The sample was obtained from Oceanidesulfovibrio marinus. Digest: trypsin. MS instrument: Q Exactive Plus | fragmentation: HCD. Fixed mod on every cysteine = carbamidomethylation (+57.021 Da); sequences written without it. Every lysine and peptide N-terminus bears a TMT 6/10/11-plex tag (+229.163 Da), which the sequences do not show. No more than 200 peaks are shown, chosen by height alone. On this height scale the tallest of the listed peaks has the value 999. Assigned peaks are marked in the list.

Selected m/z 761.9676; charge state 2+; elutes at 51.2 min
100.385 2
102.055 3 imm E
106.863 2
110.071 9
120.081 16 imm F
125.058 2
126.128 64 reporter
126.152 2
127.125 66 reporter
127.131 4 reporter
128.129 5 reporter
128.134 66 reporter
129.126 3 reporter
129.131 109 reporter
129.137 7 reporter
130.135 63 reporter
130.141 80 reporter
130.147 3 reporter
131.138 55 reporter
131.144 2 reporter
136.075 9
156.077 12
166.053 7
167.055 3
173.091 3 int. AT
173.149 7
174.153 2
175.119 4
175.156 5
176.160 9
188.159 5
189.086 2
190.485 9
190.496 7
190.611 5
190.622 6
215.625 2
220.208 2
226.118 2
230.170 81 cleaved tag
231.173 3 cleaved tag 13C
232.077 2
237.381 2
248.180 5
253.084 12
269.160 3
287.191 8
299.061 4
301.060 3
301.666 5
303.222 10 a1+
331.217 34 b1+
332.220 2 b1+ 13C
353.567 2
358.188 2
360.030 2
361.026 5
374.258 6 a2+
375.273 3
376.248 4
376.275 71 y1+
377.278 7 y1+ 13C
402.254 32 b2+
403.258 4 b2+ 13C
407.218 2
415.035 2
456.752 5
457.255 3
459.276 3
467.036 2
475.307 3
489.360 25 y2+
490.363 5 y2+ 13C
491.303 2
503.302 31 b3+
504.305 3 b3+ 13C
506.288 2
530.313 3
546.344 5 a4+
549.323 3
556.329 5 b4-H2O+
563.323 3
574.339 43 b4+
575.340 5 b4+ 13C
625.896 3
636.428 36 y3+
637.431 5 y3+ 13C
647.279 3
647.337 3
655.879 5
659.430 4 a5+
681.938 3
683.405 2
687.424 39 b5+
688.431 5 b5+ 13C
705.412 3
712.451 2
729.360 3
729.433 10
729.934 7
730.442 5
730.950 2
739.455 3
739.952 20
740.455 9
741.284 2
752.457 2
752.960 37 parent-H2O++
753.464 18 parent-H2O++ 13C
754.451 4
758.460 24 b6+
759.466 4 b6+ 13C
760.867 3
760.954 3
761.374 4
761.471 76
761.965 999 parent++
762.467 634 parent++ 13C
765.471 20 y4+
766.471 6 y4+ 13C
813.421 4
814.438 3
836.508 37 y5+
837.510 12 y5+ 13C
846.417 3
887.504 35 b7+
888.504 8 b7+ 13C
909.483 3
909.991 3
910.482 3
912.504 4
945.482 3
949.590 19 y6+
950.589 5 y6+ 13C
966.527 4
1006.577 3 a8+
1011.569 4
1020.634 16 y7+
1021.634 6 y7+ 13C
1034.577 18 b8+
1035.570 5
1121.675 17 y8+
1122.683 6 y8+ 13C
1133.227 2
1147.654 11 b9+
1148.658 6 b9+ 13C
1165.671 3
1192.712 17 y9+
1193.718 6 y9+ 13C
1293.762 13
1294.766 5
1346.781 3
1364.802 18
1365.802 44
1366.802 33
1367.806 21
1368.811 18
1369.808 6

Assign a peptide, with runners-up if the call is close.
TATALAEFLK, 0.99

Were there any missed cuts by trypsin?
No, none.